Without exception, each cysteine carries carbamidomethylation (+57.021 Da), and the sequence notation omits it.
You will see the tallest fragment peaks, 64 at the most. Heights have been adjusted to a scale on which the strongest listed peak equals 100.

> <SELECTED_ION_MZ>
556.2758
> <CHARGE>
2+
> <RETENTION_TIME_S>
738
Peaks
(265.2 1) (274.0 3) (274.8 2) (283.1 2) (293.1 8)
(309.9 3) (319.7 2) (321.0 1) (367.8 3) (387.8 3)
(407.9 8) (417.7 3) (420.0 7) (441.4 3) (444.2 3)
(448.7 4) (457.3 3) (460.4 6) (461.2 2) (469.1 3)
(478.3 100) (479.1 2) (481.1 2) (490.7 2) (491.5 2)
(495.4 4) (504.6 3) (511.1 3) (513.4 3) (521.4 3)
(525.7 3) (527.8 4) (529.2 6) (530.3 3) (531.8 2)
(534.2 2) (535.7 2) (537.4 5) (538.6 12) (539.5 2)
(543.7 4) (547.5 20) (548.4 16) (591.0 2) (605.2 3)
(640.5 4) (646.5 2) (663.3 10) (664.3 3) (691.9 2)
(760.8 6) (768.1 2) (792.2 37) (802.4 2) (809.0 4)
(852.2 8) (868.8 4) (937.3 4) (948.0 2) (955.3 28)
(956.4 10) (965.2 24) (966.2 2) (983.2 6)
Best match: GVYEDKCIK
Confidence in the match: confident
Other contenders: none
Modifications: only the fixed ones
Elemental formula: C48H78N12O16S
Share of listed intensity explained: 52%
From protein: Aldehyde-alcohol dehydrogenase (C8U37_1337, A0A2T5I843)
Position in protein: 72-80
Order not fixed by the main ion series: G1-V2, D5-K6
Peak identities: y3 (420.0), y7(2+) (478.3), y5 (663.3), y5+i (664.3), y6 (792.2), b7 (852.2), y7 (955.3), y7+i (956.4), b8 (965.2), b8+i (966.2)

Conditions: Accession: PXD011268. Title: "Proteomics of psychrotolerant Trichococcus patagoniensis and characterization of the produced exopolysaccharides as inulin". Species of origin: Trichococcus patagoniensis. Conditions of this sample: strain: DSM 18806T; material: cells; treatment: growth at 30 °C; extract: French press lysate, in-gel tryptic digest; fraction: gel slice d. Proteolysis was carried out with trypsin. Mass spectrometer LTQ Orbitrap, fragmentation CID. Low-resolution MS/MS; allow 0.5 m/z on fragment masses.